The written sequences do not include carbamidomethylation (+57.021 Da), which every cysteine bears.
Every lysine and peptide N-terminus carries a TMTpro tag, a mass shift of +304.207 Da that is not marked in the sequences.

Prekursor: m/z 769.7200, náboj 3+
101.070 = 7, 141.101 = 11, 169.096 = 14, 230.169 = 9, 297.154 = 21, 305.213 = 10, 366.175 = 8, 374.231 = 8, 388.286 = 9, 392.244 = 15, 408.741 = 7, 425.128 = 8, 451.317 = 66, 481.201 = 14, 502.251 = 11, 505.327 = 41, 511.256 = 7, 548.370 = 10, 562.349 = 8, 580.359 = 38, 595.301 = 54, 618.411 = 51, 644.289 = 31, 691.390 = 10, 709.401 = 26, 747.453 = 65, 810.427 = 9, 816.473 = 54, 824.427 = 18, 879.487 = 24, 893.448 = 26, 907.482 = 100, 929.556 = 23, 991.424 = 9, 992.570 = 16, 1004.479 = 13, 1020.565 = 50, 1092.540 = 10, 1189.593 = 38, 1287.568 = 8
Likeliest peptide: SLLECIPAQS(ph)DEEK
Match confidence: 0.99
Theoretical neutral mass: 2306.1362 Da | Precursor mass error: +0.8 ppm | Matched intensity: 81% | Cleavages seen: 11 of 13 | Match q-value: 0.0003 | Neutral mass: 2306.138 Da
Peak labels:
imm. Q: 101.07
PA-CO internal: 141.10
PA internal: 169.10
PAQ internal: 297.15
tag ion: 305.21
b1: 392.24
y1: 451.32
b2: 505.33
y6-H3PO4++: 511.26
y2-H2O: 562.35
y2: 580.36
y8-H3PO4++: 595.30
b3: 618.41
y8++: 644.29
y3-H2O: 691.39
y3: 709.40
b4: 747.45
y4: 824.43
a5: 879.49
y5-H3PO4: 893.45
b5: 907.48
y5: 991.42
a6: 992.57
b6: 1020.57
y7-H3PO4: 1092.54
y8-H3PO4: 1189.59
y8: 1287.57

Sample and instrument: The enzyme used for digestion was trypsin. Fragmented using HCD.